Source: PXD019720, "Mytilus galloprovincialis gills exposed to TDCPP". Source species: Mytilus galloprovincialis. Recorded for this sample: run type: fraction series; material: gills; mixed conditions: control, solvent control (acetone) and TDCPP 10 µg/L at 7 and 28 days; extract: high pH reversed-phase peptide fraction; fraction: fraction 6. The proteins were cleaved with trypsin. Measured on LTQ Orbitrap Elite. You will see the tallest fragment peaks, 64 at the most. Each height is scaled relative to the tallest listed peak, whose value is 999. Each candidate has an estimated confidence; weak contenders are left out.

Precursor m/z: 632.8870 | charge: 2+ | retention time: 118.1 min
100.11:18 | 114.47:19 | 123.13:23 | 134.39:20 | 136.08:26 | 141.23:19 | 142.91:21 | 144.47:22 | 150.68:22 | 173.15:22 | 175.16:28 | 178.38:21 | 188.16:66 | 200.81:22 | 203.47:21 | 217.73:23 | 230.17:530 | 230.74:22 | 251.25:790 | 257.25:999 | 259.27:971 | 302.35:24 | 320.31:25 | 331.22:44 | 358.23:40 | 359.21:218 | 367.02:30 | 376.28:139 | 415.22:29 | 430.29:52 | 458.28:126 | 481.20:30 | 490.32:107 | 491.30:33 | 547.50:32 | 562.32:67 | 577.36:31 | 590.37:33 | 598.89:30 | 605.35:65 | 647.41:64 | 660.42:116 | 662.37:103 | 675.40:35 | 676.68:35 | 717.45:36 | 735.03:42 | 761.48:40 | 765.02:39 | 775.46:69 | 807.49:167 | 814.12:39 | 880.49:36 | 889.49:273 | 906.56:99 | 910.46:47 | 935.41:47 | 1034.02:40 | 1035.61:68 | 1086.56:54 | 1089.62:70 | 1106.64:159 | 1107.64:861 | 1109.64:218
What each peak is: 230.17 [whole tag]; 889.49 [b6]; 359.21 [b1]; 807.49 [y5]; 376.28 [y1]; 458.28 [b2]; 660.42 [y4]; 490.32 [y2]; 662.37 [b4]; 906.56 [y6]; 775.46 [b5]; 605.35 [b3]; 430.29 [a2]; 331.22 [a1]; 577.36 [a3]
Best hit: (+229.16)-EVFGLNK(+229.16)
Certainty: very strong
Not ruled out: none in contention
Mods: a TMT 6/10/11-plex tag on the N-terminus and a TMT 6/10/11-plex tag on K7
Elemental formula: C53[13C]8H99N11[15N]2O15
Monoisotopic mass: 1263.7593 Da
Share of listed intensity explained: 28%
Cleavages seen: 6 of 6
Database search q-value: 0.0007
Source protein: Collagen, type VI, alpha (MGAL_10B022863, A0A8B6H779)
Protein's organism: Mytilus galloprovincialis
Neutral mass: 1263.759 Da
Residues whose order the peaks leave open: none